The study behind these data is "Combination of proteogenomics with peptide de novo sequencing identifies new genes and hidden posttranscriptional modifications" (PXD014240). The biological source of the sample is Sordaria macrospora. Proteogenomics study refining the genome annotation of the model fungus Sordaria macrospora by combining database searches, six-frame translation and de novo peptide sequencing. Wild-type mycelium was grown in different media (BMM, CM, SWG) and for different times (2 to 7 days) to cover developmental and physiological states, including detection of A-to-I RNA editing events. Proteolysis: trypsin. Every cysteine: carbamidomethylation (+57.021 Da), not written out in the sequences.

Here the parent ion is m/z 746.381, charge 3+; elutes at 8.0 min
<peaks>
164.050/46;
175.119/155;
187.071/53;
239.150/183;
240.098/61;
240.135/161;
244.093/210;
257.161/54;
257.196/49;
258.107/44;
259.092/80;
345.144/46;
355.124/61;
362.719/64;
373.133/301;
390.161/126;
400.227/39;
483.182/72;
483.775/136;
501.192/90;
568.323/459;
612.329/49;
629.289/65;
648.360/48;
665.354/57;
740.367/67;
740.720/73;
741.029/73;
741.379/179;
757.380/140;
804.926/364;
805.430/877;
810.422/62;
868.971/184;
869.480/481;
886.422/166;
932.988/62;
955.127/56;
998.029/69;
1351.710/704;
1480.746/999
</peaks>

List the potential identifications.
GGEEQKKEGAAGELERPAPAGR
Chance of being right: 99%

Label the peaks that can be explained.
y15	1480.746
y14	1351.710
y6	568.323
y16^2+	804.926
b4	373.133
b3	244.093
y17^2+	868.971
b8	886.422
int APA	240.135
y1	175.119
b7	757.380
y9^2+	483.775
b5	501.192
int EE	259.092
b5-18	483.182
precursor-18^3+	740.367
b6	629.289
y7^2+	362.719
y18^2+	932.988
b4-18	355.124
int EQ-18	240.098
y19^3+	665.354
int QK	257.161
int GE	187.071
y12^2+	612.329
int KK	257.196
int EQ	258.107
y4	400.227